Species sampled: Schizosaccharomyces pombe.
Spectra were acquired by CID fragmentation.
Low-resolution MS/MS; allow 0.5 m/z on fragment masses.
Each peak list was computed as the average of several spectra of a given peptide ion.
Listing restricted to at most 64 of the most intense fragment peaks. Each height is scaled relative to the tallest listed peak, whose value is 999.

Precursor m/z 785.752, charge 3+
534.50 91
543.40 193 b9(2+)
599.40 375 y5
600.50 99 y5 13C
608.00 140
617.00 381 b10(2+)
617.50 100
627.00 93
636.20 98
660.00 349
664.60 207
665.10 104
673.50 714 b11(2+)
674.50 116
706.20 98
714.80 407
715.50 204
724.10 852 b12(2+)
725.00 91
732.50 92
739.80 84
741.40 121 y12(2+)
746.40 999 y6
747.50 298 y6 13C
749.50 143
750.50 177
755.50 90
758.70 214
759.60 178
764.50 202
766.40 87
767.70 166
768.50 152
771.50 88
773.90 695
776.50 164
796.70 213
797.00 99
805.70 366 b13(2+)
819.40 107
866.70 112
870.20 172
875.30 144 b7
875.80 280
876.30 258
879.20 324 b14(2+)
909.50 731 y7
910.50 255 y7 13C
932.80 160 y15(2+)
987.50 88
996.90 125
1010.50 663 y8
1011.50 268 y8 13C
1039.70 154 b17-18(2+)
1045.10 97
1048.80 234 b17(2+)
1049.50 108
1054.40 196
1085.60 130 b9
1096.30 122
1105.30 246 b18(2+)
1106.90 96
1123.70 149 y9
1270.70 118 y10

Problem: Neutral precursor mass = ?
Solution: 2354.234 Da, the result of (m/z minus 1.00728) times 3.

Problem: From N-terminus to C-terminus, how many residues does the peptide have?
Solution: A total of 19 residues.

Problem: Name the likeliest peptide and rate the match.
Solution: M[+15.9949]TDQINRPIFLTYFPLEIK (firm)

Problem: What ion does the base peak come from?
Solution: At m/z 746.40 the ion is y6, which denotes the last 6 residues (FPLEIK), charge 1+.

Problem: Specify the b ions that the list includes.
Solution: b7, b9, b10, b11, b12, b13, b14, b17 and b18.